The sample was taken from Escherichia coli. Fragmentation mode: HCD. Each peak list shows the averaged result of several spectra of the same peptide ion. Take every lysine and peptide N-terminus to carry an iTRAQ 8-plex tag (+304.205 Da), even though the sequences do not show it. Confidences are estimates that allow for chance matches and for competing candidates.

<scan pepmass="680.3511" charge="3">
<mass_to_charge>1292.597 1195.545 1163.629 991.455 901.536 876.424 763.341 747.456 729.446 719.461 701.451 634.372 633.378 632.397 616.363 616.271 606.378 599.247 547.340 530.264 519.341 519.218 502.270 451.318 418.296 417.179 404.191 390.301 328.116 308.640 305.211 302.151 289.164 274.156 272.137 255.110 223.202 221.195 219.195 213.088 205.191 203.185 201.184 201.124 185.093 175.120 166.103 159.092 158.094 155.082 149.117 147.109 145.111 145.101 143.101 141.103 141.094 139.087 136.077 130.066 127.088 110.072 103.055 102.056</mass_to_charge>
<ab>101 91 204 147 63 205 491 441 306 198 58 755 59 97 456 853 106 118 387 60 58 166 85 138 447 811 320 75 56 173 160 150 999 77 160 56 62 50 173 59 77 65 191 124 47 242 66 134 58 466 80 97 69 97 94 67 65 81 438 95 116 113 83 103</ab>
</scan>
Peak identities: y(1) +R 175.12; y(2) +N 289.16; y(3) +D 404.19; y(4) +D 519.22; y(5) +P 616.27; y(5)^2 308.64; y(6) +F 763.34; y(7) +I 876.42; y(8) +D 991.46; y(10) +GF 1195.55; y(11) +P 1292.60; b(1) +L 418.30; b(2) +E 547.34; b(3) +S 634.37; b(4) +I 747.46; b(6) +PG 901.54; b(8) +FD 1163.63; y(1)-NH3 158.09; y(2)-NH3 272.14; y(5)-NH3 599.25; b(3)-H2O 616.36; b(4)-H2O 729.45; a(1) 390.30; a(3) 606.38; a(4) 719.46; internal PG-CO 127.09; internal PG 155.08; internal PD-CO 185.09; internal SI 201.12; internal PD 213.09; internal PGF 302.15; internal PDD 328.12; internal PGFD 417.18; internal PGFDI 530.26; imm. E 102.06; intact tag 305.21
Putative IDs:
#1 LESIPGFDIFPDDNR | 99%
Molecular formula: C85[13C]7H139N22[15N]O29
Explained intensity: 77%
Cleavages seen: 14 of 14
Taxon: Escherichia coli
Stretches of unproven order: none